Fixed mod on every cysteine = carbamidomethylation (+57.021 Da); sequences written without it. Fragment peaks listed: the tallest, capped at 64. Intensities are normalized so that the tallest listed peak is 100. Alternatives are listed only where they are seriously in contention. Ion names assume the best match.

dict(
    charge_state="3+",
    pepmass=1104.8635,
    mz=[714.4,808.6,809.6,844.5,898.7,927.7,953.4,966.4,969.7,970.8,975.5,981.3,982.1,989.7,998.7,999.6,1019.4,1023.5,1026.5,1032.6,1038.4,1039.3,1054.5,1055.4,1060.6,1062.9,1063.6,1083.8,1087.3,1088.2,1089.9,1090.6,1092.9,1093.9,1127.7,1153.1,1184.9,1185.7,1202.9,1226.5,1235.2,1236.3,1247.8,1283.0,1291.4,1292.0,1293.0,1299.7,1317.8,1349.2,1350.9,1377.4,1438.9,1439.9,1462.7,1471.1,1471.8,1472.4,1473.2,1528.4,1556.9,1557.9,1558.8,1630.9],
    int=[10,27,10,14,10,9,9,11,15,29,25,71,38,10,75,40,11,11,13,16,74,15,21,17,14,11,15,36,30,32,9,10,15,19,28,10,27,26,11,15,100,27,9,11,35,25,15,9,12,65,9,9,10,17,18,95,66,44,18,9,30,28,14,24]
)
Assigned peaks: y_17++ (998.7), y_18++ +Q[+0.9840] (1062.9), y_19++ +E (1127.7), y_20++ +N (1184.9), y_21++ +T (1235.2), y_22++ +L (1291.4), y_23++ +D (1349.2), y_25++ +PF (1471.1), y_25+++ (981.3), y_26++ +N (1528.4), y_26+++ (1019.4), y_27++ +G (1556.9), y_27+++ (1038.4), b_8+ (844.5), b_12+ (1317.8), b_12-H2O+ (1299.7)
Possible sequences:
1) TVGNPFDLTNEQ[+0.9840]GPQVDQEQTDKIM[+15.9949]SYIK (45%)
2) TVGNPFDLTN[+0.9840]EQGPQVDQEQTDKIM[+15.9949]SYIK (30%)
3) TVGNPFDLTNEQGPQVDQEQ[+0.9840]TDKIM[+15.9949]SYIK (5%)
4) other (20%)
Measured neutral mass: 3311.569 Da

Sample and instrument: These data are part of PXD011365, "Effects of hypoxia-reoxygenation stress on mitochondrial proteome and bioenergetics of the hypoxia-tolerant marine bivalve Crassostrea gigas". The analysed material came from Magallana gigas. Conditions of this sample: material: gill mitochondria; extract: phosphoprotein-enriched mitochondrial proteins. Protease for the digest: trypsin. Fragment masses are of low resolution, good to about 0.5 m/z.